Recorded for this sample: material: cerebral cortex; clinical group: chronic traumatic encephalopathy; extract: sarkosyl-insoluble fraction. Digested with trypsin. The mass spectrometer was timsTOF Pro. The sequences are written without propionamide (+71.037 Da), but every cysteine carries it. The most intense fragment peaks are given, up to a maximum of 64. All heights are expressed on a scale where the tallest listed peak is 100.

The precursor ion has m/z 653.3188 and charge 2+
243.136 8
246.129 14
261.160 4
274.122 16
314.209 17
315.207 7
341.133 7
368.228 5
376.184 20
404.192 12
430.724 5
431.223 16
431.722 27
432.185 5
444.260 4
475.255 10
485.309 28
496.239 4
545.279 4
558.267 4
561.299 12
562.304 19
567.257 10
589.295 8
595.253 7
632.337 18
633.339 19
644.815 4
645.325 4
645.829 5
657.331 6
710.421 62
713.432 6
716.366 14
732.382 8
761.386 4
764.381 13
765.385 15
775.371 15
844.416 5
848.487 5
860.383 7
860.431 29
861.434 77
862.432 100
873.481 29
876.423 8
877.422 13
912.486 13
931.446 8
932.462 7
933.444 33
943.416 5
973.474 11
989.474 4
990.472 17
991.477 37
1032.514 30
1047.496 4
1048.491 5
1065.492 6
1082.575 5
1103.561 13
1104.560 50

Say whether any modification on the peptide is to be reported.
Affirmative: deamidation on N9.

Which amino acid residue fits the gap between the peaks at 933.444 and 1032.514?
A gap of 99.070 fits valine (V), residue mass 99.068.

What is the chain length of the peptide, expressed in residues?
12 amino acid residues.

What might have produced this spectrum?
VCVGTWNVN(+0.98)GGK, 98%

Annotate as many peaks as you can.
a2 = 246.129 | y3 = 261.160 | b2 = 274.122 | y4 = 376.184 | y5 = 475.255 | y6 = 589.295 | y7 = 775.371 | y8 = 876.423 | y9 = 933.444 | y10 = 1032.514

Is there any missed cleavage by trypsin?
None present.